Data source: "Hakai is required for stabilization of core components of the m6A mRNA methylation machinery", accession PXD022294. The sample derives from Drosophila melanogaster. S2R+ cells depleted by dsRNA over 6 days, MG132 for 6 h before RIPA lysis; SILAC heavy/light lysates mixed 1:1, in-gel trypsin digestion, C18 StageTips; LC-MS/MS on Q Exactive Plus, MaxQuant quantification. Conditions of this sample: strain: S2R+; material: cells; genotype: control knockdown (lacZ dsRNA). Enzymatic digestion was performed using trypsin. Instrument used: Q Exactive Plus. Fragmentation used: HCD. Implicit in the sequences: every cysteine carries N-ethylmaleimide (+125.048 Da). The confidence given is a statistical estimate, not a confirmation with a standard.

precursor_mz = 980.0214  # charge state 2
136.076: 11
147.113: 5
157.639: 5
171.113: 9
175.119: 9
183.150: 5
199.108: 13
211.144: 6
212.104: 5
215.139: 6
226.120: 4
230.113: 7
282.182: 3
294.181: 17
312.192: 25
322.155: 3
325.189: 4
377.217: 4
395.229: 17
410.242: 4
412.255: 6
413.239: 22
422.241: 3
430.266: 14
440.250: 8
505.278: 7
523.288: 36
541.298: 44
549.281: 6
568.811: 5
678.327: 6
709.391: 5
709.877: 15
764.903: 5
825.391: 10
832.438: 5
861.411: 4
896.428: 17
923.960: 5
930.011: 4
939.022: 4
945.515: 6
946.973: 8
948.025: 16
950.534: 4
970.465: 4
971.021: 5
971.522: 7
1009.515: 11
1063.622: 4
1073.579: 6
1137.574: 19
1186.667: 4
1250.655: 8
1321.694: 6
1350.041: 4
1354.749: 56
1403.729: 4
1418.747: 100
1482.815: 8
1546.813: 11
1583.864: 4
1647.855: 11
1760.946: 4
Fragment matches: a2 171.11, y1 175.12, int. PL-28 183.15, b2 199.11, int. PL 211.14, int. TQ-18 212.10, int. LT 215.14, int. QP 226.12, int. TQ 230.11, int. PAL 282.18, b3-18 294.18, b3 312.19, y2 322.16, b4-18 395.23, int. QPAL 410.24, b4 413.24, int. PLTQ 440.25, b5-18 523.29, b5 541.30, y4 549.28, y5 678.33, b7 709.39, y12^2 709.88, y13-18^2 764.90, y6 825.39, y7 896.43, y8-64 945.52, p-64^2 948.03, b9 950.53, p-18^2 971.02, p-18^2+i 971.52, y8 1009.52, b10 1063.62, y9-64 1073.58, y9 1137.57, y10 1250.66, y11 1321.69, y12-64 1354.75, y12 1418.75, y13-64 1482.82, y13 1546.81, y14-64 1583.86, y14 1647.86, y15 1760.95
Suggested sequence: TPLTQPALQLAFEQVM[Oxidation]R
Confidence: secure, 99%
Mods: oxidation on M16; Monoisotopic mass: 1958.0295 Da; Source protein: Ubiquitin conjugation factor E4 B (Ube4B, Q9VK44); Organism: Drosophila melanogaster; Order taken from the database: T1-P2, Q14-V15